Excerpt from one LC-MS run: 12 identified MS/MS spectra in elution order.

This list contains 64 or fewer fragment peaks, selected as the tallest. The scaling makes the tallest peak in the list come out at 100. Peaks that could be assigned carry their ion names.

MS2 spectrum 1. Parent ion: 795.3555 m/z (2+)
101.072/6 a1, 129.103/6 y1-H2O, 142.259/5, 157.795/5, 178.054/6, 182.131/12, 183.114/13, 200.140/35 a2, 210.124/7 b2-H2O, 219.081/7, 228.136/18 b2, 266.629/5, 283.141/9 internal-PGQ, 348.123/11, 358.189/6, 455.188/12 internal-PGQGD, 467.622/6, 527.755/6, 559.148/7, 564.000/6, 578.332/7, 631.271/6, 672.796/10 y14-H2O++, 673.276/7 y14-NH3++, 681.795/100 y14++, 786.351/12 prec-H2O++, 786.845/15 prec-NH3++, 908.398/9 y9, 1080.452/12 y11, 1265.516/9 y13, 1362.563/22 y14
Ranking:
- QVPGQGDGSDSEQSAK, 90%
PTMs: none | Chemical formula: C62H100N20O29 | Intensity explained: 73% | Order not fixed by the main ion series: Q1-V2, G4-Q5, G6-D7, G8-K16

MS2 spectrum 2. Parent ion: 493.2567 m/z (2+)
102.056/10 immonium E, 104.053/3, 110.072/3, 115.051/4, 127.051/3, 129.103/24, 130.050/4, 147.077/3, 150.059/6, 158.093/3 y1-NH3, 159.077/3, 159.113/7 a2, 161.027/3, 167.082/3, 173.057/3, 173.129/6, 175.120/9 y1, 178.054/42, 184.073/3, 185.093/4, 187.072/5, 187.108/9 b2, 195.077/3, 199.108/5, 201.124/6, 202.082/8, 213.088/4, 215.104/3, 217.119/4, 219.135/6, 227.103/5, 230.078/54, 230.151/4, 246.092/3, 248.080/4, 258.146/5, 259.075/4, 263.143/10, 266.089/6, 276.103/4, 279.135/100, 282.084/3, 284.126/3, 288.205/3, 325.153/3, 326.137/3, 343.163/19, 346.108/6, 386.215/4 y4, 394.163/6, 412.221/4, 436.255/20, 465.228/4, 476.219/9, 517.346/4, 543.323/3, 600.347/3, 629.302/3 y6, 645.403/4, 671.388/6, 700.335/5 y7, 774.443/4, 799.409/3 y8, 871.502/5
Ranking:
- SVVANEPGGR, 90%
PTMs: none | Chemical formula: C40H68N14O15 | Intensity explained: 10% | Order not fixed by the main ion series: S1-V2, N5-E6, P7-G9

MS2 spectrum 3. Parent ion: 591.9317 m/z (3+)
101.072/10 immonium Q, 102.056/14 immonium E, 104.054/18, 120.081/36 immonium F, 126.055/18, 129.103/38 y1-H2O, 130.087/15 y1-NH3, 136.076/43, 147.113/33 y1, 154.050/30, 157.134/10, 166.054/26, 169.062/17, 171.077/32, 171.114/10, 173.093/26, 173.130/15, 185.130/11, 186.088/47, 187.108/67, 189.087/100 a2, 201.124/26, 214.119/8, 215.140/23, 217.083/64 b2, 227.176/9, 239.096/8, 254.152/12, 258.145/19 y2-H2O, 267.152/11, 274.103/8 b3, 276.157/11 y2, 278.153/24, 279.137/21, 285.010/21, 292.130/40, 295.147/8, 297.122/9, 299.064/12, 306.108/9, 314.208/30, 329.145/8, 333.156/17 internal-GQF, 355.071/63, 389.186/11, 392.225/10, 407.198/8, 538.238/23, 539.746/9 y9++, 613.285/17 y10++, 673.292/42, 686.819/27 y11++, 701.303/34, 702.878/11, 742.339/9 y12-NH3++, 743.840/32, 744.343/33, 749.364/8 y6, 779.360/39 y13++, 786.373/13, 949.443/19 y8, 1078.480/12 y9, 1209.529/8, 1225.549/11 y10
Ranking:
- SEGQFFEAEKESEEK, 99%
PTMs: none | Chemical formula: C76H112N18O31 | Intensity explained: 35% | Order not fixed by the main ion series: S1-E2, A8-E9, K10-E13

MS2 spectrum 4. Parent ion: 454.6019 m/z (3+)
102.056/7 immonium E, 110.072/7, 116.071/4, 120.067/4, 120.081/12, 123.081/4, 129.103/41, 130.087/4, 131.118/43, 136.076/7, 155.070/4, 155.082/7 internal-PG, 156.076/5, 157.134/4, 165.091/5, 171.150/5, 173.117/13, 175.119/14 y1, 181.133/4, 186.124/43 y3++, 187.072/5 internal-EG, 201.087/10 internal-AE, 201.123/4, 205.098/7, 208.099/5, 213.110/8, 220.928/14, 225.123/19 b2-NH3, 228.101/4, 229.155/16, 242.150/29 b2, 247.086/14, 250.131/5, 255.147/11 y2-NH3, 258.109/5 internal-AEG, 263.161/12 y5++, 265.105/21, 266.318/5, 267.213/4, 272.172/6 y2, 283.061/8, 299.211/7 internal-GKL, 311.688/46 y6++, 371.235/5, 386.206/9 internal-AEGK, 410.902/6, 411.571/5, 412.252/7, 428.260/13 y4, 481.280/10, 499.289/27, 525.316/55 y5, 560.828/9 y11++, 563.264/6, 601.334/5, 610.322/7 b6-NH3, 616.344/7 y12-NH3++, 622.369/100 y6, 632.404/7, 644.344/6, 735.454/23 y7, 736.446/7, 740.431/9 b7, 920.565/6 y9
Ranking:
- LQAEGKLPPGVPR, 99%
PTMs: none | Chemical formula: C61H104N18O17 | Intensity explained: 55% | Order not fixed by the main ion series: L1-Q2, A3-E4, G5-K6

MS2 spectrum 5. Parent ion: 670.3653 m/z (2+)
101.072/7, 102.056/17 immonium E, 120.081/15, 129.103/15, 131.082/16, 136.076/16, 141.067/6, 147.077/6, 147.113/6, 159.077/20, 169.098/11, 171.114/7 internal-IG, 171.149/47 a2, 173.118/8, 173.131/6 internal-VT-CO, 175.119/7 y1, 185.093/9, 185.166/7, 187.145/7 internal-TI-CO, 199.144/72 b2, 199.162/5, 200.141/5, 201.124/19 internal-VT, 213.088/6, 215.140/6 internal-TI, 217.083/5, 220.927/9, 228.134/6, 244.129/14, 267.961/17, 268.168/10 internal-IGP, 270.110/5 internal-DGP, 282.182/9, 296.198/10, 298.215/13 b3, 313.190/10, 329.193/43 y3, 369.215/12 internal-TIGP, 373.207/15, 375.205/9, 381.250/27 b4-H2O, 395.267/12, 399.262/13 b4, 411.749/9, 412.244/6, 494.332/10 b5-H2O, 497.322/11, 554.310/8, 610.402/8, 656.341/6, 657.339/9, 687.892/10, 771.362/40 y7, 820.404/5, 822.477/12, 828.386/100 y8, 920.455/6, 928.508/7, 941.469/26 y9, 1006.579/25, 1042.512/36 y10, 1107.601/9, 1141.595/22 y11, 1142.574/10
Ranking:
- VVVTIGPTEDGPR, 99%
PTMs: none | Chemical formula: C58H98N16O20 | Intensity explained: 57% | Order not fixed by the main ion series: P7-D10, G11-P12

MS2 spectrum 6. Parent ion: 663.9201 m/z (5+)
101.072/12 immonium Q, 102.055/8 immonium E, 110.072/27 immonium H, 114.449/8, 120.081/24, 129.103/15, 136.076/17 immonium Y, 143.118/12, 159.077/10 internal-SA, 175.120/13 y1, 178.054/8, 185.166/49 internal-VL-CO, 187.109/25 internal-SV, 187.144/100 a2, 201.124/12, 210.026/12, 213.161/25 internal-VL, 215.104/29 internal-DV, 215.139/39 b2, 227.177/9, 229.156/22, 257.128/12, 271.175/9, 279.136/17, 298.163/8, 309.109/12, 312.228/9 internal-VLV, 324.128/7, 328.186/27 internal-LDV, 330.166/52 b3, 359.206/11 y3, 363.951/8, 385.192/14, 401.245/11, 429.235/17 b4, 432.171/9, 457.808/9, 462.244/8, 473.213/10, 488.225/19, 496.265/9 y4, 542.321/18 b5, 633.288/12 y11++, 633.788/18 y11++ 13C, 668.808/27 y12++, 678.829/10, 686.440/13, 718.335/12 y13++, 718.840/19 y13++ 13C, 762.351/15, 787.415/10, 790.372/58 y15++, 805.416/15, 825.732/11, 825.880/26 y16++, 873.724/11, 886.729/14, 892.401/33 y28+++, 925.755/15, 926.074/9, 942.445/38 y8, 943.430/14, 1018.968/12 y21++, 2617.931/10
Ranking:
- TLDVLVGGSATQHGGSNAAGSVAGEHPYGEHPSR, 90%
PTMs: none | Chemical formula: C139H215N45O50 | Intensity explained: 64% | Order not fixed by the main ion series: T1-L2, G7-H13, G14-A18, G20-S21, G24-H26, P27-E30, P32-S33

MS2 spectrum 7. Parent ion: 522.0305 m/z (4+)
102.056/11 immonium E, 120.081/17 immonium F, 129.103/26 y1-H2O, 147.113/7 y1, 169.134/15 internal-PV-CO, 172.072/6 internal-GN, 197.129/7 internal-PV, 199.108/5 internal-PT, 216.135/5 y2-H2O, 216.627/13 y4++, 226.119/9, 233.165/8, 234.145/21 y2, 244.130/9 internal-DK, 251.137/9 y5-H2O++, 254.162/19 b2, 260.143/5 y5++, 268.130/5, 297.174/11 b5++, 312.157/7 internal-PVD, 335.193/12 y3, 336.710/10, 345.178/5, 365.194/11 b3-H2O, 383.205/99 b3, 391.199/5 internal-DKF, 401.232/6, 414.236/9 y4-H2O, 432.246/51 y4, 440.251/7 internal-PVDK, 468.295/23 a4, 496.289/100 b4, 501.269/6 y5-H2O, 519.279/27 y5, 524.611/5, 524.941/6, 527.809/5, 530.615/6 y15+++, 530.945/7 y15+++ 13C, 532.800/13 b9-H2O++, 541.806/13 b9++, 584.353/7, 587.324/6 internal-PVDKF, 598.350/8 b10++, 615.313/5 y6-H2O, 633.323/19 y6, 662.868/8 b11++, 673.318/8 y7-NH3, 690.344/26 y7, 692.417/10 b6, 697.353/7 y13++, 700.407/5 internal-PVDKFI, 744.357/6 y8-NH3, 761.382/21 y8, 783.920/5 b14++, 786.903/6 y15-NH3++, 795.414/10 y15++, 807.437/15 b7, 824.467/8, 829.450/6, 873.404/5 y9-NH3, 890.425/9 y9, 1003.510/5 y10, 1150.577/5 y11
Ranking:
- RPEIPVDKFIEAGNSPTSK, 99%
PTMs: none | Chemical formula: C92H149N25O30 | Intensity explained: 91% | Order not fixed by the main ion series: R1-P2

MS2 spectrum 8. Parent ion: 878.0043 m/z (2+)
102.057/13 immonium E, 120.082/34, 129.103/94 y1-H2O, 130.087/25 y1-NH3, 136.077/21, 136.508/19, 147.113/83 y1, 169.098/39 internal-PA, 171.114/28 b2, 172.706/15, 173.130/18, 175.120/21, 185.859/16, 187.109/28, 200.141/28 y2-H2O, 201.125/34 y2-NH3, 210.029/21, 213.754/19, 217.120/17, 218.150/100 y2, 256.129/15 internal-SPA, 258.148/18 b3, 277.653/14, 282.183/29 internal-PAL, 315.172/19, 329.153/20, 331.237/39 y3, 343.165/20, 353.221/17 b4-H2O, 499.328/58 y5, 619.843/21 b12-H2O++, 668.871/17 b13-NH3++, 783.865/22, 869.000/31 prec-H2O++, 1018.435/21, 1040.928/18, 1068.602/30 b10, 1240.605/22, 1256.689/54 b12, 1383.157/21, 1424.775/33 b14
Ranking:
- VASLLEGRLETSPALAK, 90%
PTMs: none | Chemical formula: C77H135N21O25 | Intensity explained: 67% | Order not fixed by the main ion series: V1-A2, L4-E10, T11-S12, P13-A14

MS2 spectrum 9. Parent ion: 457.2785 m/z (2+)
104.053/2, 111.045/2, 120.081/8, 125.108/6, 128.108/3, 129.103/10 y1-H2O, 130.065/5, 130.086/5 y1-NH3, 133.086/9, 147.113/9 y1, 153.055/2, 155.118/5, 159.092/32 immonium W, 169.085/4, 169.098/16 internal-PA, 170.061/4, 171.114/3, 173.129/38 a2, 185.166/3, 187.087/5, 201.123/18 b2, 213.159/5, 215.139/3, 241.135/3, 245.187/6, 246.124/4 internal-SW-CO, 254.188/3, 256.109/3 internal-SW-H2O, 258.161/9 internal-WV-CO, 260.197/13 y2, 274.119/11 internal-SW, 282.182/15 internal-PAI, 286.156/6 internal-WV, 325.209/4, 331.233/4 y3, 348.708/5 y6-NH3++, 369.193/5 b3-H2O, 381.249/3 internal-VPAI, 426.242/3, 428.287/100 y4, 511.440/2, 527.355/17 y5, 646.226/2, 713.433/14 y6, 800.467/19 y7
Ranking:
- LSWVPAIK, 99%
PTMs: none | Chemical formula: C45H72N10O10 | Intensity explained: 79% | Order not fixed by the main ion series: none

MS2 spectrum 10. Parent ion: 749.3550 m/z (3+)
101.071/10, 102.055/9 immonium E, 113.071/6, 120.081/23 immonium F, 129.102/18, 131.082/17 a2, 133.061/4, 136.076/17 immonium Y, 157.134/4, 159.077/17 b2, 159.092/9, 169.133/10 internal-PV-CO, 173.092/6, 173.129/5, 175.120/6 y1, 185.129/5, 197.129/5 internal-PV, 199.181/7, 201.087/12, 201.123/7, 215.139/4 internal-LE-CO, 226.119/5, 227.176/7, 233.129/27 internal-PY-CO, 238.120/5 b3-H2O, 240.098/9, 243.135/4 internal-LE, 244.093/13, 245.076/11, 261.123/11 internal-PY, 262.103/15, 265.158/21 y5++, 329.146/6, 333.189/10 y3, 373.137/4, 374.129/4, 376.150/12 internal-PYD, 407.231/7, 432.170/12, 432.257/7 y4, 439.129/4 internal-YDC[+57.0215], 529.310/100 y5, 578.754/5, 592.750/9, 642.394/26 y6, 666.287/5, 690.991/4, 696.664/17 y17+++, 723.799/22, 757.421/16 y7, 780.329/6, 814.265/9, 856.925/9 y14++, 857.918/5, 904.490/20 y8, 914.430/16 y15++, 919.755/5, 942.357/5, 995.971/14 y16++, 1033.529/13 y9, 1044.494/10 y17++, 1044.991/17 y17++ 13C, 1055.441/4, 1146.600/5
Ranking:
- ASPYDC[+57.0215]YDKLEFDIPVGTR, 99%
PTMs: carbamidomethylation on C6 | Chemical formula: C100H148N24O33S | Intensity explained: 64% | Order not fixed by the main ion series: A1-S2, C6-L10, G17-T18

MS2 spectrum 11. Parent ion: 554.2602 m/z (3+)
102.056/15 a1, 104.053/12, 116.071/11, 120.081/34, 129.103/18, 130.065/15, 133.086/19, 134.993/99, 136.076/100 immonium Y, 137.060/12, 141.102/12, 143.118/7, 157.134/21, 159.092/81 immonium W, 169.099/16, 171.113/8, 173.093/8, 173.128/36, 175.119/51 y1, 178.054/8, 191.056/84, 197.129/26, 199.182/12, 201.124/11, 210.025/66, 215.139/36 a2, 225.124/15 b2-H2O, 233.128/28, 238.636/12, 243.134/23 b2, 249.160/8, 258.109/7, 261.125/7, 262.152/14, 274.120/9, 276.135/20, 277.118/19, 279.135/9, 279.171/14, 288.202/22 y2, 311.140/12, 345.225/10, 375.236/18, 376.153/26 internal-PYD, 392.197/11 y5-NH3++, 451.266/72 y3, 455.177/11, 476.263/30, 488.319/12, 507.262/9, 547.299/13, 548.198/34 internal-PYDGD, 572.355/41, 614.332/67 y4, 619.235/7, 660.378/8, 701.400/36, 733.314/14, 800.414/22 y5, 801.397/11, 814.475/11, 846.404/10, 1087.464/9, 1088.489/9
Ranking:
- ELAPYDGDWYYIR, 99%
PTMs: none | Chemical formula: C79H105N17O23 | Intensity explained: 38% | Order not fixed by the main ion series: E1-L2, A3-D8

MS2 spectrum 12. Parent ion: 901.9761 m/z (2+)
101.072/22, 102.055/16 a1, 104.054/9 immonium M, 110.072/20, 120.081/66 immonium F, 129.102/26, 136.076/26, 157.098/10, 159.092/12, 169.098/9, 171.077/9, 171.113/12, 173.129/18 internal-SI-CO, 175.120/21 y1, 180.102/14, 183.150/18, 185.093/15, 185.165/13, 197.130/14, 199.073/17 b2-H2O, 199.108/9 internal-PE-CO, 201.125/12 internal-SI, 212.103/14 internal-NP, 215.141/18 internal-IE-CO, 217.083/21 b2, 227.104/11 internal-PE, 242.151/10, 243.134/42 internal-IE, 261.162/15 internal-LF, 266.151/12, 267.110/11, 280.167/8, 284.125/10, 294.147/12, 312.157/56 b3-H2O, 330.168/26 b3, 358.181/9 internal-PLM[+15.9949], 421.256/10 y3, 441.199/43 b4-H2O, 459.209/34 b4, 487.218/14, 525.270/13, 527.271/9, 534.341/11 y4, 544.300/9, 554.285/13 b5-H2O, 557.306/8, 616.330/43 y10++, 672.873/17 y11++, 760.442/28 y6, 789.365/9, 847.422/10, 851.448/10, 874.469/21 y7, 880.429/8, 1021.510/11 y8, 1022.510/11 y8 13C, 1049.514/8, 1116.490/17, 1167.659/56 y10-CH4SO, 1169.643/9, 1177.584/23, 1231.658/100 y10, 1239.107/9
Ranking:
- ESIELPLM[+15.9949]NPELFVR, 99%
PTMs: oxidation on M8 | Chemical formula: C81H131N19O25S | Intensity explained: 64% | Order not fixed by the main ion series: E1-S2, P6-L7, P10-E11, F13-V14

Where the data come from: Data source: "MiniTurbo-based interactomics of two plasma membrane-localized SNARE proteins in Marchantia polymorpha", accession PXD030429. organism=Marchantia polymorpha. The peptides come from proteins digested with trypsin. MS/MS on Q Exactive, fragmentation by HCD.